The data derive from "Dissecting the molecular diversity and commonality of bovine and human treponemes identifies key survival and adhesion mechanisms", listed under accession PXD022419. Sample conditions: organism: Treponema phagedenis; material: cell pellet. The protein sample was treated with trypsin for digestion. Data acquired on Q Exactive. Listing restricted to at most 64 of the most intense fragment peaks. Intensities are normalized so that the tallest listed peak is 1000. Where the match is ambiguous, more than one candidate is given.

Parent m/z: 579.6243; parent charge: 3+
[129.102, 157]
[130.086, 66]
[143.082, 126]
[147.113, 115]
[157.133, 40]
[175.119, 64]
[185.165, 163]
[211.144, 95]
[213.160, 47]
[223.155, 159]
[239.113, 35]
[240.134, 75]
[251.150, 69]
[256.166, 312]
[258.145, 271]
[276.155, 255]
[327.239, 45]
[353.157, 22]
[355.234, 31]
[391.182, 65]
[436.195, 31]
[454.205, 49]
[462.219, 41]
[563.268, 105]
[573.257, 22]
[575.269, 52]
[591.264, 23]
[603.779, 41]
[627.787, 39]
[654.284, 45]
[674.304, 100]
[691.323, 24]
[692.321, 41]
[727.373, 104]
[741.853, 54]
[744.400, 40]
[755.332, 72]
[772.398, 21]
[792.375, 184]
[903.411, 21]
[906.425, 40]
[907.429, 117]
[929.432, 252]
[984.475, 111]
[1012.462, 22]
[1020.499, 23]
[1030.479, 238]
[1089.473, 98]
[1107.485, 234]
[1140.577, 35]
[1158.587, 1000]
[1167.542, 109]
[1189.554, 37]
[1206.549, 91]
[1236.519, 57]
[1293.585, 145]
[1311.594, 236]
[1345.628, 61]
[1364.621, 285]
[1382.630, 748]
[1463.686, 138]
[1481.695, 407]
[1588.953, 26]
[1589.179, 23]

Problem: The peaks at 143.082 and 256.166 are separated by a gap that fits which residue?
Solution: Between the peaks lies a gap of 113.084, matching leucine or isoleucine (L/I), for which the residue mass is 113.084.

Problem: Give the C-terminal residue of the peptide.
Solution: That is lysine (K).

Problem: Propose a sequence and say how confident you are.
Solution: {"AALVAGSHTHTQTADEK": 0.99}

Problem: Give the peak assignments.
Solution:
mz,ion
1382.630,y13+
1481.695,y14+
256.166,b3+
1364.621,y13-H2O+
258.145,y2-H2O+
276.155,y2+
929.432,y8+
1030.479,y9+
1311.594,y12+
792.375,y7+
185.165,LV-CO internal
129.102,y1-H2O+
1293.585,y12-H2O+
1463.686,y14-H2O+
143.082,b2+
147.113,y1+
1167.542,y10+
563.268,y5+
674.304,y6-NH3+
130.086,y1-NH3+
391.182,y3+
575.269,y10-H2O++
213.160,LV internal
327.239,a4+
462.219,y4+
627.787,y11++
239.113,HT internal
355.234,b4+
691.323,y6+
353.157,AGSH internal
1012.462,y9-H2O+

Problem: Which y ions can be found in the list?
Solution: y1, y2, y3, y4, y5, y6, y7, y8, y9, y10, y11, y12, y13 and y14.

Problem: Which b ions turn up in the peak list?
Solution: b2, b3 and b4.

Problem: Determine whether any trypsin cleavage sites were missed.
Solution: Zero.

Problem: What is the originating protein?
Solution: YmdB family metallophosphoesterase (FUT82_07100, A0A0B7GTM3, Treponema phagedenis), residues 178 to 194.